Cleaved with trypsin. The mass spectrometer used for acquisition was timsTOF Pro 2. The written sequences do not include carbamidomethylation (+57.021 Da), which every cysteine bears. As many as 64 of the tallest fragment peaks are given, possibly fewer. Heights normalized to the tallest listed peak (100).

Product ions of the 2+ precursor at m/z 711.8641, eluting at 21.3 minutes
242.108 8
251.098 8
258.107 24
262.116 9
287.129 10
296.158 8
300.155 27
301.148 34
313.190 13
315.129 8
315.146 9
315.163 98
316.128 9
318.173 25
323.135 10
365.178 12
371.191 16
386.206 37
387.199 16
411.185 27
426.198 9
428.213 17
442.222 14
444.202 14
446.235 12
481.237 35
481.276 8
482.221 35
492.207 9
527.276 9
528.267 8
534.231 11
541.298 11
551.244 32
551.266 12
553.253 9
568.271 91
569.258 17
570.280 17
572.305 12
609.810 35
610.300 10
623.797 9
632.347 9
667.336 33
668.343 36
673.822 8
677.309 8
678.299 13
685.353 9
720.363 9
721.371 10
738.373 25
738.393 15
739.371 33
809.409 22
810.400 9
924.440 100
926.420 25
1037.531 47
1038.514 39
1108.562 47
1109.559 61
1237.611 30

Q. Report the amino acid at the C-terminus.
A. Lysine (K).

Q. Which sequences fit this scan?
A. SVQAIDAAVSYNGK 99%

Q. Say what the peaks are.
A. int(DAA) (258.107), int(AID) (300.155), y3-NH3 (301.148), b3 (315.163), y3 (318.173), int(AIDA) (371.191), b4 (386.206), int(QAID) (428.213), y4 (481.237), b5-H2O (481.276), y5-NH3 (551.244), y5 (568.271), y12-H2O(2+) (609.810), y12-NH3(2+) (610.300), y6 (667.336), y13(2+) (668.343), b7 (685.353), y7-H2O (720.363), y7 (738.373), b8-NH3 (739.371), y8 (809.409), y9 (924.440), y10 (1037.531), y11 (1108.562), y11 M+1 (1109.559)